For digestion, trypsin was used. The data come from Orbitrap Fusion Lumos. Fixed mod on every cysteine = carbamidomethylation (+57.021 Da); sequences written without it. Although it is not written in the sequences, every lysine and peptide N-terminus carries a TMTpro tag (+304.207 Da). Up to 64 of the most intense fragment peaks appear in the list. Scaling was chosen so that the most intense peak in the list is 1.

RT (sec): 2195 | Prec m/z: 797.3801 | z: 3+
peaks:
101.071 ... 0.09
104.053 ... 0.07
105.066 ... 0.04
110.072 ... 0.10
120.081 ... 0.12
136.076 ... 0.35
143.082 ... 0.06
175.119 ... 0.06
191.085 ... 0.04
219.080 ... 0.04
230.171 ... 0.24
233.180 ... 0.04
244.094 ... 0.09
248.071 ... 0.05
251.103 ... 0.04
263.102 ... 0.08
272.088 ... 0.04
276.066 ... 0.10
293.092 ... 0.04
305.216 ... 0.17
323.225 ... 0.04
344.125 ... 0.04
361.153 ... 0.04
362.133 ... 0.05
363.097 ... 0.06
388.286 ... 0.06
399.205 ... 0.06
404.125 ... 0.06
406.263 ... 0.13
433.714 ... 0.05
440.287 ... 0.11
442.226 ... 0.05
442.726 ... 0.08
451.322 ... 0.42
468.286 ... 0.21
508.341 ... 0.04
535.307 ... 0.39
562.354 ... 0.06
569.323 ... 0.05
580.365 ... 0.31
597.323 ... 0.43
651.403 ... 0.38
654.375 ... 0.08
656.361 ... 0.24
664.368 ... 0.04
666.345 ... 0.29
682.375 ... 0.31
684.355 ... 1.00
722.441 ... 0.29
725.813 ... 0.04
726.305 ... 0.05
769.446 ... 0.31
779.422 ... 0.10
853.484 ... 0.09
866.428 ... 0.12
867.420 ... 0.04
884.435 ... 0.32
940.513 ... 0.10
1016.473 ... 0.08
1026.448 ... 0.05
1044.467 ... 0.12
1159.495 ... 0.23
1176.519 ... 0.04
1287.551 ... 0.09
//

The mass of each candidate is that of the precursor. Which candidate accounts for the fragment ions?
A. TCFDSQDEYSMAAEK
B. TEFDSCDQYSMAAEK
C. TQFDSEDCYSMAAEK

Option: B; peptide: TEFDSCDQYSMAAEK. Matched fragment ions of the b and y series: 8 for A, 13 for B and 8 for C.

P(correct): 99%
Fragment ions: immonium Q = 101.071, immonium M = 104.053, immonium F = 120.081, immonium Y = 136.076, int. AA = 143.082, int. SM-CO = 191.085, int. SM = 219.080, int. DQ = 244.094, int. SC = 248.071, int. YS = 251.103, int. FD = 263.102, int. CD = 276.066, intact tag = 305.216, int. SMAA = 361.153, int. DSC = 363.097, int. CDQ = 404.125, b1 = 406.263, y1 = 451.322, b2 = 535.307, y2-H2O = 562.354, y2 = 580.365, y3 = 651.403, a3 = 654.375, b3-H2O = 664.368, b3 = 682.375, y4 = 722.441, y5 = 853.484, b5-H2O = 866.428, b5 = 884.435, y6 = 940.513, a6 = 1016.473, b6-H2O = 1026.448, b6 = 1044.467, b7 = 1159.495, b8 = 1287.551